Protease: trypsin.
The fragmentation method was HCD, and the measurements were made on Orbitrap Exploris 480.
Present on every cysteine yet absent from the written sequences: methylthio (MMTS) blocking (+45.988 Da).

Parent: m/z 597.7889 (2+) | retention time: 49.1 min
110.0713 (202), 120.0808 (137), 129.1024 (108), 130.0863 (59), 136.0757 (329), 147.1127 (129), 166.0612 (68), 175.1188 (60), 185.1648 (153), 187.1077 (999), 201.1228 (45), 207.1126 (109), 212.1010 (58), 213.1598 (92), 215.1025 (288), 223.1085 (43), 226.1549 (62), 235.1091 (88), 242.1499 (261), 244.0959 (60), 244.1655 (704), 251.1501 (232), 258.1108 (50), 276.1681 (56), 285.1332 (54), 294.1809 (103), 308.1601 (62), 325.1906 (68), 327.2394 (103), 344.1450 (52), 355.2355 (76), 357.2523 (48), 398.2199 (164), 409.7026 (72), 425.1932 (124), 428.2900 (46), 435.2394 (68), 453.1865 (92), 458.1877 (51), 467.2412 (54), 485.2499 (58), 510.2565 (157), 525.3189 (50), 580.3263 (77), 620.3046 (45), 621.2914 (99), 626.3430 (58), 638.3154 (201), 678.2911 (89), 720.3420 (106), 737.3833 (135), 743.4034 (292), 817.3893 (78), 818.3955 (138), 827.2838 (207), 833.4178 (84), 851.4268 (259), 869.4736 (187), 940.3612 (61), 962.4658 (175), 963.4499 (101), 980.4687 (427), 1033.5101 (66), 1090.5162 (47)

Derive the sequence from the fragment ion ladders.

The 2+ precursor ion, m/z 597.7889, has neutral mass 1193.563 Da.

Beginning at water plus a proton (19.018), read the y ions from the C-terminus:
y1 147.1127: +128.0949 = K
y2 294.1809: +147.0682 = F
y4 510.2565: +216.0756 = maybe D + T, or E + S; order not shown
y5 638.3154: +128.0589 = Q
y6 737.3833: +99.0679 = V
y7 851.4268: +114.0435 = N
y8 980.4687: +129.0419 = E
Whole peptide (MH+) minus the last y ion: 214.10 = maybe D + V; order not shown

b ladder from the N-terminus, baseline proton = 1.007:
b2 215.1025: +214.0952 = maybe D + V; order not shown
b3 344.1450: +129.0425 = E
b4 458.1877: +114.0427 = N

The steps fix [214.0952 Da]ENVQ[216.0756 Da]FK, where a mass stands for residues that they leave open.

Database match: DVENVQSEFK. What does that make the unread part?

- DV: calculated 214.095, observed 214.0952
- SE: calculated 216.075, observed 216.0756
The whole peptide comes to 1193.556 Da, against 1193.563 measured.

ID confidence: 0.99
Fragment annotation: 147.1127 = y_1, 294.1809 = y_2, 510.2565 = y_4, 638.3154 = y_5, 737.3833 = y_6, 851.4268 = y_7, 980.4687 = y_8, 215.1025 = b_2, 344.1450 = b_3, 458.1877 = b_4, 129.1024 = y_1-H2O, 130.0863 = y_1-NH3, 276.1681 = y_2-H2O, 620.3046 = y_5-H2O, 621.2914 = y_5-NH3, 833.4178 = y_7-H2O, 962.4658 = y_8-H2O, 963.4499 = y_8-NH3, 187.1077 = a_2, 120.0808 = imm(F)